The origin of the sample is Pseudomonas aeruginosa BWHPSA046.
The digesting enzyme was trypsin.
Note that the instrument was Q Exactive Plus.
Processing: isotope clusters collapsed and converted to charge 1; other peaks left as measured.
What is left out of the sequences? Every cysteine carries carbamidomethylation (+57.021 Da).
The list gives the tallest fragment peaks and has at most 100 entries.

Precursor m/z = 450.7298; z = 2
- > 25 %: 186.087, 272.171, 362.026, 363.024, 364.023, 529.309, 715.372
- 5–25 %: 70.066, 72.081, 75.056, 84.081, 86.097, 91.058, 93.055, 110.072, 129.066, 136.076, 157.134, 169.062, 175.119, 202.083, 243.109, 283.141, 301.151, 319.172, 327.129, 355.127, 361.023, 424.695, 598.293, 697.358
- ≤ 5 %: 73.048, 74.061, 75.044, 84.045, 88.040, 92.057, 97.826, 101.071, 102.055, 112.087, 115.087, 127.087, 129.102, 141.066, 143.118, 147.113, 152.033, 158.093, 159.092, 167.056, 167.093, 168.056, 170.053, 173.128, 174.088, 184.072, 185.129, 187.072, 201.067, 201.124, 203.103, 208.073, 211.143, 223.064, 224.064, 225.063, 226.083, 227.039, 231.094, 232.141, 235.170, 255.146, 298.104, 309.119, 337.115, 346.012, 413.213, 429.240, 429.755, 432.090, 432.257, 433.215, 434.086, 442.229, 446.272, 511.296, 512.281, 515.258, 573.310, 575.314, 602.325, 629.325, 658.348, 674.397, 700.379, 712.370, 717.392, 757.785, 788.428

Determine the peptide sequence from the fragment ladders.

The precursor's neutral mass is 899.445 Da, given m/z 450.7298 and charge 2+.

y ladder, read from the C-terminal end, beginning with water plus a proton (19.018):
y1 175.119: +156.101 = R
y2 232.141: +57.022 = G
y3 319.172: +87.031 = S
y4 432.257: +113.085 = L/I
y5 529.309: +97.052 = P
y6 658.348: +129.039 = E
y7 715.372: +57.024 = G
How far from the last y ion to MH+? 185.08 = a gap that fits A + N, or G + Q (order open)

b ladder, starting at 1.007 for a proton, read from the N-terminus:
b2 186.087: +185.080 = a gap that fits A + N, or G + Q (order open)
b3 243.109: +57.022 = G

The steps fix {185.080}GEPLSGR, where a mass stands for residues that they leave open. Read L as L or I.

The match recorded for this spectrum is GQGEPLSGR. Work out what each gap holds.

185.080 Da is GQ, whose residues add up to 185.080.
Whole peptide: calculated 899.446 Da, measured 899.445.

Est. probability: 0.99
What each peak is:
70.066  imm(P)
84.045  imm(E-H2O)
86.097  imm(L/I)
101.071  imm(Q)
102.055  imm(E)
112.087  imm(R-NH3)
158.093  a2
169.062  b2-NH3
175.119  y1
186.087  b2
226.083  b3-NH3
232.141  y2
243.109  b3
319.172  y3
355.127  b4-NH3
413.213  y8-H2O^2
432.257  y4
511.296  y5-H2O
512.281  y5-NH3
529.309  y5
658.348  y6
697.358  y7-H2O
715.372  y7